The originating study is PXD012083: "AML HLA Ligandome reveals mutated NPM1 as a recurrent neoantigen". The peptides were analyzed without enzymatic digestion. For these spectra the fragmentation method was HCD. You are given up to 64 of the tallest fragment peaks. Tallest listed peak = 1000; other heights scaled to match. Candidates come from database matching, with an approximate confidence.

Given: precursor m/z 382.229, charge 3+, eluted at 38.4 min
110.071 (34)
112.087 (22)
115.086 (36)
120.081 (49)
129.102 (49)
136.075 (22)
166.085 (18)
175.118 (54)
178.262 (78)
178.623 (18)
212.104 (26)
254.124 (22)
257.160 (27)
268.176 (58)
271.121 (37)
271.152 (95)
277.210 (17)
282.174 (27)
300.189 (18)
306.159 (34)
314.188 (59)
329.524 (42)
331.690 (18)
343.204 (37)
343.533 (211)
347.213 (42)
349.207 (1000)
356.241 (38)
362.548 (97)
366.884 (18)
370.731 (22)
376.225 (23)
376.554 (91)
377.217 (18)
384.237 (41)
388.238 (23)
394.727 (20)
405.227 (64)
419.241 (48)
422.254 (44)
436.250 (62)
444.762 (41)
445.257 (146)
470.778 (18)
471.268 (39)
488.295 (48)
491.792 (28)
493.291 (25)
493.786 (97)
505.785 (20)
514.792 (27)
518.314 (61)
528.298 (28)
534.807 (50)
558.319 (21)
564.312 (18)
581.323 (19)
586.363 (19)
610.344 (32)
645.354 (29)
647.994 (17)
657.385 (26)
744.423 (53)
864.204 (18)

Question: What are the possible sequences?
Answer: RNISRIMRV
Chance of being right: 99%

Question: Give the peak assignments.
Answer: 405.227 = y3, 518.314 = y4, 271.152 = b2, 384.237 = b3, 471.268 = b4, 314.188 = b5(2+), 370.731 = b6(2+), 436.250 = b7(2+), 257.160 = y2-NH3, 657.385 = y5-NH3, 744.423 = y6-NH3, 254.124 = b2-NH3, 610.344 = b5-NH3, 505.785 = b8-NH3(2+), 356.241 = a3, 376.225 = parent-H2O(3+), 376.554 = parent-NH3(3+), 112.087 = immonium R-NH3

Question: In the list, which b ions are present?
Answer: b2, b3, b4, b5, b6 and b7.

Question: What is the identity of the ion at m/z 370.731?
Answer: That peak, m/z 370.731, is b6(2+): the first 6 residues (RNISRI), charge 2+.

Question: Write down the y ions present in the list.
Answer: y3 and y4.

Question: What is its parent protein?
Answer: Proteasome subunit beta type-4 (PSMB4, P28070), residues 82 to 90.